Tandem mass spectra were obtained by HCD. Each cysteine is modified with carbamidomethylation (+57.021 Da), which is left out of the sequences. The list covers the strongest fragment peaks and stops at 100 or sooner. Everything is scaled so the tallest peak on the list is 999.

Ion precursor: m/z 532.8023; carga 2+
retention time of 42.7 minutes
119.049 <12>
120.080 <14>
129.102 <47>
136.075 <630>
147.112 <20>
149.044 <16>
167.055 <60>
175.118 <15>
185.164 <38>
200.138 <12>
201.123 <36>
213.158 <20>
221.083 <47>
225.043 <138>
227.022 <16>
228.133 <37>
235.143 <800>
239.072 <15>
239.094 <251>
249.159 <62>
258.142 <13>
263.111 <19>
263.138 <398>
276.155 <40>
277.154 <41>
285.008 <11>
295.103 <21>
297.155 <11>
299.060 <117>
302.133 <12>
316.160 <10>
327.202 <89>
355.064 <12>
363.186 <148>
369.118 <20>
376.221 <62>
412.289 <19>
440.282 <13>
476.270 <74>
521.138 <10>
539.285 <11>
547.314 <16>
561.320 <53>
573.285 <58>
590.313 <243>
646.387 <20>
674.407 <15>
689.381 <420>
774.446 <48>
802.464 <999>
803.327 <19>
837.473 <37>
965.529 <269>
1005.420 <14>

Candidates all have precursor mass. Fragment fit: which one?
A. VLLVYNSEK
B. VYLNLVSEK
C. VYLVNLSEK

C fits best. Matched fragment ions of the b and y series: 5 for A, 8 for B and 10 for C.

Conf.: confident
Assigned peaks:
| m/z | ion |
|---|---|
| 147.112 | y1 +K |
| 276.155 | y2 +E |
| 363.186 | y3 +S |
| 476.270 | y4 +L |
| 590.313 | y5 +N |
| 689.381 | y6 +V |
| 802.464 | y7 +L |
| 965.529 | y8 +Y |
| 263.138 | b2 +VY |
| 376.221 | b3 +L |
| 129.102 | y1-18 |
| 258.142 | y2-18 |
| 573.285 | y5-17 |
| 235.143 | a2 |
| 185.164 | internal LV-28 |
| 200.138 | internal NL-28 |
| 201.123 | internal LS |
| 213.158 | internal LV |
| 228.133 | internal NL |
| 249.159 | internal YL-28 |
| 277.154 | internal YL |
| 327.202 | internal LVN |
| 136.075 | imm Y |